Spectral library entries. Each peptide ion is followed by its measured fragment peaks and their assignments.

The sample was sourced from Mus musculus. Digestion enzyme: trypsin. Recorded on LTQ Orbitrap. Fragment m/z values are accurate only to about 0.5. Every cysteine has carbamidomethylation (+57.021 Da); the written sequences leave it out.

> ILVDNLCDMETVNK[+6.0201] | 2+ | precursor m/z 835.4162
380.17 (74) / 467.09 (107) "y4" /
492.45 (42) / 493.27 (37) /
565.46 (35) / 596.39 (61) "y5" /
651.37 (121) "b6-NH3" / 654.57 (47) /
662.29 (64) / 663.29 (95) /
668.64 (57) "b6" / 688.17 (85) /
720.39 (62) / 722.40 (265) "y12(2+)" /
727.28 (48) "y6" / 728.78 (305) /
729.45 (296) / 750.43 (42) /
755.93 (46) / 777.59 (72) /
791.53 (269) / 792.37 (517) /
794.21 (47) / 801.68 (54) /
813.95 (63) / 817.28 (299) /
818.37 (1000) / 826.38 (95) "precursor-H2O(2+)" /
935.64 (66) / 943.28 (39) "b8" /
985.38 (41) "y8-NH3" / 1002.45 (235) "y8" /
1021.45 (42) / 1073.68 (62) /
1115.28 (71) / 1186.22 (40) /
1229.34 (36) / 1230.60 (57) /
1344.57 (122) "y11" / 1443.81 (65) "y12"
Confidence: 0.99